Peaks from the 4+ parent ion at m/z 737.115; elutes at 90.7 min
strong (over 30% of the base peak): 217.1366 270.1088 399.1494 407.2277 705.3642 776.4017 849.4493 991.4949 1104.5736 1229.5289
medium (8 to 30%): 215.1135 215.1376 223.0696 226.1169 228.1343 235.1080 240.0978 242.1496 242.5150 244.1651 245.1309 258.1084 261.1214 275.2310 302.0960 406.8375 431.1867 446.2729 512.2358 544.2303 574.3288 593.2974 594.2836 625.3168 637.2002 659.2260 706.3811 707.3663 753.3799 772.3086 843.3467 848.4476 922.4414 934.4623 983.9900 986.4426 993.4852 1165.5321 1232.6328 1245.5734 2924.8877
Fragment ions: {"int(LGG)": 228.1343, "int(PGD)": 270.1088, "int(GDE)": 302.0960, "int(PGDE)": 399.1494, "y4": 446.2729, "b6": 544.2303, "y5": 574.3288, "int(PGDEIL)": 625.3168, "y6": 705.3642, "y7": 776.4017, "b9-18": 843.3467, "y9": 934.4623, "y19-18(2+)": 983.9900, "y10": 991.4949, "y11": 1104.5736, "y12": 1232.6328}
Leading candidate: GAASEQSETVQPGDEILQLGGTAMQGLTR as its M+1 isotope (good)
Mods: none | Calculated monoisotopic mass: 2943.4244 Da | Source protein: Pro-interleukin-16 (IL16, Q14005) | Location: 1269-1297 | Protein's organism: Homo sapiens | Neutral mass: 2944.431 Da (M+1 peak) | Order taken from the database: G1-Q6, S7-L17, G21-T22, G26-R29

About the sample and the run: Species sampled: Homo sapiens. Recorded for this sample: clinical group: rheumatoid arthritis; material: CD4+ T cells; treatment: tocilizumab; time: 4 months; method: LC-MS/MS Q Exactive. Cleavage enzyme: trypsin. Ions fragmented via HCD.